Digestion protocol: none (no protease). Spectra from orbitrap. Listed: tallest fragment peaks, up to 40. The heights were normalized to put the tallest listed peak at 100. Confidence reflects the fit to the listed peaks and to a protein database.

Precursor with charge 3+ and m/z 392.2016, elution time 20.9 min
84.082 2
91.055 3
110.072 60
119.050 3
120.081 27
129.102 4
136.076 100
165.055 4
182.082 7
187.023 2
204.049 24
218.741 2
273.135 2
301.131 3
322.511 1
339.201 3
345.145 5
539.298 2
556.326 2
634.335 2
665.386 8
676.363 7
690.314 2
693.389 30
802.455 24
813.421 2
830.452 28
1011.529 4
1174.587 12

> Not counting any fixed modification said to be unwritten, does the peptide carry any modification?
No, there is none to report.

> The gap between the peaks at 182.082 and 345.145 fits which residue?
Gap 163.063: tyrosine (Y), residue mass 163.063.

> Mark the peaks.
182.082: y1; 345.145: y2; 556.326: b5; 693.389: b6; 830.452: b7; 539.298: b5-17; 676.363: b6-17; 813.421: b7-17; 802.455: a7; 1174.587: precursor; 273.135: int HY-28; 301.131: int HY; 110.072: imm. H; 136.076: imm. Y

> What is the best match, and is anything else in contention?
RTRAAHHYY
Confidence: 99%

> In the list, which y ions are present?
y1 and y2.

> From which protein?
Peroxisomal membrane protein 11A (PEX11A, O75192), residues 120 to 128.

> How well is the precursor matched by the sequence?
theoretical_mz=392.2003; error=+3.2 ppm.

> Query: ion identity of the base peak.
Ion: imm. Y. m/z: 136.076. Corresponds to the immonium ion of tyrosine.